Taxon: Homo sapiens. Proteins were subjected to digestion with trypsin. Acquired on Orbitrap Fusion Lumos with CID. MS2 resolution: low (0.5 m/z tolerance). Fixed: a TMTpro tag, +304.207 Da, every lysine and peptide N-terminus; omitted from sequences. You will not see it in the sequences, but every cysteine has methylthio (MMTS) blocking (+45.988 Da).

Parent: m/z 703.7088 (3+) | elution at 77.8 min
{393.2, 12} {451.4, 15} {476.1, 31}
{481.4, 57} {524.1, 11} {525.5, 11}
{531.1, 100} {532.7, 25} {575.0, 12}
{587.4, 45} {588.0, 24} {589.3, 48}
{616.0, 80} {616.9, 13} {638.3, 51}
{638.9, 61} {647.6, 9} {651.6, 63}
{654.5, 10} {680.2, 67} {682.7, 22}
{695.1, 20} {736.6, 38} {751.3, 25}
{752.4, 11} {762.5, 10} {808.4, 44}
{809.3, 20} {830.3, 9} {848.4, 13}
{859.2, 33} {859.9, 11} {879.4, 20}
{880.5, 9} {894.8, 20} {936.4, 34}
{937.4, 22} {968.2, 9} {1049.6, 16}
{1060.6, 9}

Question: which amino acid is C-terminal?
Arginine, i.e. R.

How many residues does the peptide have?
Its length is 18 residues.

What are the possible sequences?
TGDAAQIVIGAGINMAM(ox)R
Confidence in the match: 95%

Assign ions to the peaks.
393.2,y(3)
524.1,y(4)
525.5,y(10)^2+
575.0,y(11)^2+
587.4,b(9)^2+
616.0,b(10)^2+
638.3,y(5)
651.6,b(11)^2+
680.2,b(12)^2+
736.6,b(13)^2+
751.3,y(6)
752.4,y(6) M+1
808.4,y(7)
809.3,y(7) M+1
848.4,b(6)
859.2,b(15)^2+
879.4,y(8)
880.5,y(8) M+1
894.8,b(16)^2+
936.4,y(9)
937.4,y(9) M+1
968.2,b(17)^2+
1049.6,y(10)
1060.6,b(8)

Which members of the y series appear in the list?
y3, y4, y5, y6, y7, y8, y9, y10 and y11.

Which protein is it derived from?
Bifunctional ligase/repressor BirA (birA, P06709, Escherichia coli), residues 195 to 212.